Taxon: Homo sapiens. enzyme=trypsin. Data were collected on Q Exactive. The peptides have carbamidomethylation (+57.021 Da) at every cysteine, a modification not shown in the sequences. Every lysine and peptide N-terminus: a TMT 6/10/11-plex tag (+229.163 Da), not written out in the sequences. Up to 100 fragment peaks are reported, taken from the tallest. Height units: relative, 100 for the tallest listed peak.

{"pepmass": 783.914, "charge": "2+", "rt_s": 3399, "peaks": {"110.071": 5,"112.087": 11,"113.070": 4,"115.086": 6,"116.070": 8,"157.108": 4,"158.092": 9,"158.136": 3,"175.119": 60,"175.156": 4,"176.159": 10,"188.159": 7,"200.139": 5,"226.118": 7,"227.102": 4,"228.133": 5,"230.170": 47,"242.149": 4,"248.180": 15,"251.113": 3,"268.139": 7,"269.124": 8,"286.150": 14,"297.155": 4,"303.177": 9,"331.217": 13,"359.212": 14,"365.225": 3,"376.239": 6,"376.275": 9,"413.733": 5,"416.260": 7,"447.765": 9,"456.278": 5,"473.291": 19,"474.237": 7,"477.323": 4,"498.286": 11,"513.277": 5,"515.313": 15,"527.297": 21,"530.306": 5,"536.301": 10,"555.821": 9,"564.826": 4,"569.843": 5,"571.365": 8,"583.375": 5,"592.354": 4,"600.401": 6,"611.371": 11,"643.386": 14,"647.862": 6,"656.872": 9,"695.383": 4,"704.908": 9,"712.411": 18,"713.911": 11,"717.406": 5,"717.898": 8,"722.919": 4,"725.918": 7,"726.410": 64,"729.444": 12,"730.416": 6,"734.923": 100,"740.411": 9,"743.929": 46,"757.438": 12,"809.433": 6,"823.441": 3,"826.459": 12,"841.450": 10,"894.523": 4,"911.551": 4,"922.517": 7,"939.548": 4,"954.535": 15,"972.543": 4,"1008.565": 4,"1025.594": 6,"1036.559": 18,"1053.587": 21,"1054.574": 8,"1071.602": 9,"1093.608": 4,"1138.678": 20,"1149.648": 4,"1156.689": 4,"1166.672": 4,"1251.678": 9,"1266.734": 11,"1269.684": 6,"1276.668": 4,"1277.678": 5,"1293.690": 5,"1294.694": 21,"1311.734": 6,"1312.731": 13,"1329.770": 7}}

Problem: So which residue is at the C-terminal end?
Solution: Arginine, R.

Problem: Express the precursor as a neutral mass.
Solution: 1565.813 Da, where the mass equals 2 times (m/z − 1.00728).

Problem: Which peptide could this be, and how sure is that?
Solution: ERLES[Phospho]LNIQR
Conf.: very strong, 99%

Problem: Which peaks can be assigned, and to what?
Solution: 734.923 = precursor-98^2, 175.119 = y_1, 230.170 = tag ion, 1053.587 = b_7-98, 527.297 = b_7-98^2, 712.411 = y_6-98, 515.313 = b_2, 954.535 = y_8-98, 359.212 = b_1, 286.150 = y_2-17, 643.386 = y_5, 331.217 = a_1, 729.444 = a_4, 826.459 = b_5-98, 757.438 = b_4, 112.087 = imm. R-17, 498.286 = b_2-17, 611.371 = b_3-17, 841.450 = y_7-98, 555.821 = y_9-98^2, 303.177 = y_2, 158.092 = y_1-17, 740.411 = b_4-17, 416.260 = y_3, 647.862 = b_9-98^2, 600.401 = a_3, 413.733 = b_5-98^2, 200.139 = int. LN-28, 228.133 = int. LN, 513.277 = y_4-17, 530.306 = y_4, 157.108 = y_1-18, 1166.672 = b_8-98, 939.548 = b_6-98, 242.149 = int. IQ

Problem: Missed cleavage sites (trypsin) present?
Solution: Yes, 1: after R2.

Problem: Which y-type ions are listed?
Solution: y1, y2, y3, y4 and y5.

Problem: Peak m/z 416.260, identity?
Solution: Peak at m/z 416.260, assigned y_3: the last 3 residues (IQR), charge 1+.

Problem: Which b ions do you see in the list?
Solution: b1, b2 and b4.